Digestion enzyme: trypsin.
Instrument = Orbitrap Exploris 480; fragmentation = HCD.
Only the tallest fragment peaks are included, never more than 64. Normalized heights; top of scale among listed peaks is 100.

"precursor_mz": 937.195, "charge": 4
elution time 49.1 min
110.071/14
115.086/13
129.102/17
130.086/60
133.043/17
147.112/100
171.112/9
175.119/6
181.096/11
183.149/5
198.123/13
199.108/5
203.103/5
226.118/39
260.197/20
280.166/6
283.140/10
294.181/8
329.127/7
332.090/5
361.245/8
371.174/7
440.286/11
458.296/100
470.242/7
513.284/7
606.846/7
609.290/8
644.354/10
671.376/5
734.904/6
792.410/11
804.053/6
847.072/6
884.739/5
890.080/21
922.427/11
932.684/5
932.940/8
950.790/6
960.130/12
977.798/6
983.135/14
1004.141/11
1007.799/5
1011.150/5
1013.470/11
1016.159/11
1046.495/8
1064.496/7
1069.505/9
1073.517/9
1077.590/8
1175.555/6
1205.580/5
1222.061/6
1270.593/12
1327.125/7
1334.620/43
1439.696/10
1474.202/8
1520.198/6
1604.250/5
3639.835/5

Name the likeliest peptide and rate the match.
PQGPQQRPPLLQQC[Carbamidomethyl]C[Carbamidomethyl]NELHQEEPLC[Carbamidomethyl]VC[Trioxidation]PTLK
Certainty: 90%

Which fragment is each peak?
y1 = 147.112; y2 = 260.197; y3 = 361.245; y4 = 458.296; y5 = 609.290; y15^2 = 922.427; b2 = 226.118; b3 = 283.140; b7 = 792.410; b11^2 = 606.846; b13^2 = 734.904; b20^2 = 1205.580; b20^3 = 804.053; b21^3 = 847.072; b22^2 = 1334.620; b22^3 = 890.080; b24^2 = 1439.696; b24^3 = 960.130; b25^3 = 1013.470; b26^3 = 1046.495; y1-H2O = 129.102; y1-NH3 = 130.086; y4-H2O = 440.286; b18-NH3^2 = 1064.496; a2 = 198.123; precursor-H2O^4 = 932.684; precursor-NH3^4 = 932.940; int PT-CO = 171.112; int PT-H2O = 181.096; int PT = 199.108; int PLC[Carbamidomethyl] = 371.174; int PLC[Carbamidomethyl]V = 470.242; H immonium = 110.071; C(cam) immonium = 133.043

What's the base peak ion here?
m/z 147.112 is labelled y1, which refers to the last residue (K), charge 1+.

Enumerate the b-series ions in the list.
b2, b3, b7, b11, b13, b20, b21, b22, b24, b25 and b26.